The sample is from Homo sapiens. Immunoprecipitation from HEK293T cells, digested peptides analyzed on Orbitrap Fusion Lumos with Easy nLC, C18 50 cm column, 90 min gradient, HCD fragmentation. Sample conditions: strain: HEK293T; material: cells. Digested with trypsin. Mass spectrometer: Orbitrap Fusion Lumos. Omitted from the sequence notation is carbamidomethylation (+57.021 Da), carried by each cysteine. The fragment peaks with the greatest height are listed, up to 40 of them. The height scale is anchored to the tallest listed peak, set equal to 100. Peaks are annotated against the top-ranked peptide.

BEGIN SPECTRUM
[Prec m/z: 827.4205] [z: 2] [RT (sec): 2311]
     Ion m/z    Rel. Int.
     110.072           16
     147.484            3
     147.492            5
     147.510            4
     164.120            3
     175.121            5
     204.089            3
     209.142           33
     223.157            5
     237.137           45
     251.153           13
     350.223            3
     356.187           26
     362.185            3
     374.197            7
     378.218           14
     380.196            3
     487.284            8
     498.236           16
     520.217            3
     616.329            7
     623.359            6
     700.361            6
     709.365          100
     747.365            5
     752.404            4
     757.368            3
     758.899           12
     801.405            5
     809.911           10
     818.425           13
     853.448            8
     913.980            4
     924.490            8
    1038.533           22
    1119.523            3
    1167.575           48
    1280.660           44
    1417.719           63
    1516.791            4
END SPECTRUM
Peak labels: y1 (175.121) | y5 (623.359) | y6 (752.404) | y7 (853.448) | y8 (924.490) | y9 (1038.533) | y10 (1167.575) | y11 (1280.660) | y12 (1417.719) | y12++ (709.365) | y13 (1516.791) | y13++ (758.899) | b2 (237.137) | b3 (374.197) | b4 (487.284) | b5 (616.329) | b7 (801.405) | y12-H2O++ (700.361) | b3-H2O (356.187) | a2 (209.142) | prec-H2O++ (818.425) | internal HL-CO (223.157) | internal HL (251.153) | internal VHL (350.223) | internal HLE-H2O (362.185) | internal HLE (380.196) | H immonium (110.072)
Top candidate: HVHLENATEYATLR (confidence 0.99)
Elemental formula: C72H112N22O23; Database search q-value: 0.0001; Protein match: Uncharacterized protein C11orf52 (C11orf52, Q96A22); Position in protein: 94-107; Measured neutral mass: 1652.826 Da; Order not shown by the fragments: Y10-L13